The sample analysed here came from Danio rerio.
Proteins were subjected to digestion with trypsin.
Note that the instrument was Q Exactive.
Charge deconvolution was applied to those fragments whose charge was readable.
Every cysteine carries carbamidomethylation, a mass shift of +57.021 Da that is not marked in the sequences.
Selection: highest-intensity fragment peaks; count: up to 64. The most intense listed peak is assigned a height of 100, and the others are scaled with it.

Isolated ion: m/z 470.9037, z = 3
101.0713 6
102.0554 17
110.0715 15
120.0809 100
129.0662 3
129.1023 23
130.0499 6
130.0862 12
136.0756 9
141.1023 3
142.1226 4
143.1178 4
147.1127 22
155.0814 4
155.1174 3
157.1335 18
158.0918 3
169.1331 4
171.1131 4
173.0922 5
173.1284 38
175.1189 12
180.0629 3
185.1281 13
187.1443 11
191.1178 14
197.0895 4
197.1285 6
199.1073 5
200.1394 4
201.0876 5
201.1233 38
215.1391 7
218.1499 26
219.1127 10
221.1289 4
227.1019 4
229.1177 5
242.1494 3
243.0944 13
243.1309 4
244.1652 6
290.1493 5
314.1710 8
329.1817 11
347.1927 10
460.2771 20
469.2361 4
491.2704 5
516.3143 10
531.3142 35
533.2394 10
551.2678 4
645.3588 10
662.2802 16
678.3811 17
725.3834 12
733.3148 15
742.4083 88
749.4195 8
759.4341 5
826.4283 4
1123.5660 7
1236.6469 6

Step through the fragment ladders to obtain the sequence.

Since the precursor at m/z 470.9037 has charge 3+, its neutral mass is 1409.689 Da.

Series: y; read from: C-terminus; start: water plus a proton (19.018):
y1 147.1127: +128.0949 = K
y2 218.1499: +71.0372 = A
y3 347.1927: +129.0428 = E
y4 460.2771: +113.0844 = L/I
y5 531.3142: +71.0371 = A
y6 678.3811: +147.0669 = F
y7 749.4195: +71.0384 = A
Subtract the last y ion from the whole peptide (MH+): 661.28 = residues not identified by this step

b series, N-terminal residue first, counted from a proton (1.007):
b? 533.2394: +532.2321 = residues not identified by this step
b? 662.2802: +129.0408 = E
b? 733.3148: +71.0346 = A

Combined: <532.2321>EAFALEAK. These steps give only the mass of each gap. Read L as L or I.

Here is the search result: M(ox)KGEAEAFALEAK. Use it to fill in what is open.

M(ox)KGEA accounts for the 532.2321 gap (calc. 532.232).
Its calculated mass is 1409.686 Da, and the precursor gives 1409.689.

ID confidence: very strong, 99%
Ion assignments: 102.06 is immonium E; 120.08 is immonium F; 129.10 is y_1-H2O; 130.09 is y_1-NH3; 147.11 is y_1; 157.13 is AL-CO internal; 173.09 is EA-CO internal; 185.13 is AL internal; 191.12 is AF-CO internal; 200.14 is y_2-H2O; 201.09 is EA internal; 201.12 is y_2-NH3; 218.15 is y_2; 219.11 is AF internal; 290.15 is AFA internal; 314.17 is ALE internal; 329.18 is y_3-H2O; 347.19 is y_3; 460.28 is y_4; 531.31 is y_5; 533.24 is b_5; 662.28 is b_6; 678.38 is y_6; 733.31 is b_7; 749.42 is y_7